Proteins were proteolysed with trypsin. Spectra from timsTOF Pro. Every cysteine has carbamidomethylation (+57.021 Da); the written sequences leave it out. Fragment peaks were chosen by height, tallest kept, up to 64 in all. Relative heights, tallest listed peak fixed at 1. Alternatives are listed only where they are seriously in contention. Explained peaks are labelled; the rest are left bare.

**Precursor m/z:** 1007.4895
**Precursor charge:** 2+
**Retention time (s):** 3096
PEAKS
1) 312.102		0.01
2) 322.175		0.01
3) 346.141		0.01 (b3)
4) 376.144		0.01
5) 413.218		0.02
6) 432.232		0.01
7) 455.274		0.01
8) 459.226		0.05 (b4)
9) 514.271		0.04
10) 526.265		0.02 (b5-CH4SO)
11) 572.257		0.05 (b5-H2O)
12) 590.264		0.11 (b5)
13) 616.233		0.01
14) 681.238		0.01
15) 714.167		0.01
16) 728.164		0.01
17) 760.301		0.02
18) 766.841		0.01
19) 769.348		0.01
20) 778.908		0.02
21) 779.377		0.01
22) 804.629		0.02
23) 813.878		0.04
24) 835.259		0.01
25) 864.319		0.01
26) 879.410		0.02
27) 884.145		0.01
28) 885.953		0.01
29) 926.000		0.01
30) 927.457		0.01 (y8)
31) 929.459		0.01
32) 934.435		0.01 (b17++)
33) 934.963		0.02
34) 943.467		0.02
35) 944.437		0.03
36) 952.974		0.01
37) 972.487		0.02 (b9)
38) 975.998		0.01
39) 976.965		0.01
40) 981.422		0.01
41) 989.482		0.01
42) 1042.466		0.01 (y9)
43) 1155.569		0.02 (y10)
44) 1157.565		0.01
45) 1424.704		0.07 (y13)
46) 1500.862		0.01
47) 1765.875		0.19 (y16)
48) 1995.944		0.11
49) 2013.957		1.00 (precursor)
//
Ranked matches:
1. M[Oxidation]TPIMPTAIDSNDEVVHK, high, 90%
PTMs: oxidation on M1
Calculated mass: 2012.9547 Da
Precursor error: +4.8 ppm
Explained intensity: 71%
Cleavages seen: 8 of 17
Protein: Vitellogenin 3, phosvitinless (vtg3, A0A8D0AVN1)
Precursor neutral mass: 2012.964 Da
Residues whose order the peaks leave open: M1-T2, P6-A8, S11-H17